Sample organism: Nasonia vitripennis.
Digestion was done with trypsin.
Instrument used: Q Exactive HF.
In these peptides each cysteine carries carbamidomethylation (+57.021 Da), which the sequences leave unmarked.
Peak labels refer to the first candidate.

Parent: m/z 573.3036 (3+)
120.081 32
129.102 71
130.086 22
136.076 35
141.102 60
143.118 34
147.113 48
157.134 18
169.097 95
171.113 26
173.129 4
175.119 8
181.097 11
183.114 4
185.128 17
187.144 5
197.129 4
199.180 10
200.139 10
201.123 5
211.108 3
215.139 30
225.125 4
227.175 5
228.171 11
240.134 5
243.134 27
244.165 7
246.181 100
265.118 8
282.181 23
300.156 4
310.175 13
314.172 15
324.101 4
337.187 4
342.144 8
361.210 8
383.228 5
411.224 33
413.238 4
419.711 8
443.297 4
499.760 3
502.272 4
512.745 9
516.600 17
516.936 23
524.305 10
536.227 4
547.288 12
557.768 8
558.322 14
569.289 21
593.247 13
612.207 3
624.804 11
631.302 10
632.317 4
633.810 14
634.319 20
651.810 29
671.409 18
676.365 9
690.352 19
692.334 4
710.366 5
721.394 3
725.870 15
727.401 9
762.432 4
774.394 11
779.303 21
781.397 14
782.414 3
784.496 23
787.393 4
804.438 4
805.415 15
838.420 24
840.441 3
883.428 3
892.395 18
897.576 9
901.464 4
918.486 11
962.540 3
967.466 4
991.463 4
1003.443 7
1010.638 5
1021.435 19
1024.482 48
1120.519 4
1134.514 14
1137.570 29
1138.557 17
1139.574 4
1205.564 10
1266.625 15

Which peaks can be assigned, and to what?
y2 at 246.181, y1-H2O at 129.102, y1 at 147.113, y9 at 1024.482, a2 at 143.118, internal-PAIE at 411.224, y10 at 1137.570, b2 at 171.113, y7 at 838.420, internal-PAI at 282.181, y14^3+i at 516.936, y1-NH3 at 130.086, y10^2 at 569.289, y12^2 at 690.352, y14^3 at 516.600, internal-AIE at 314.172, y13^2 at 725.870, y11^2 at 633.810, y6 at 781.397, y4 at 547.288, y14^2 at 774.394, y11-H2O^2 at 624.804, y2-H2O at 228.171, internal-PAIEL at 524.305, y9^2 at 512.745, y7^2 at 419.711, y3 at 361.210, internal-APA at 240.134, internal-ELG at 300.156, y8 at 967.466, internal-IELG at 413.238, internal-PHWD at 536.227

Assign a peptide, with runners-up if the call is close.
VAPAIELGEGPHWDVK
P(correct): 99%
Lower-ranked matches: none close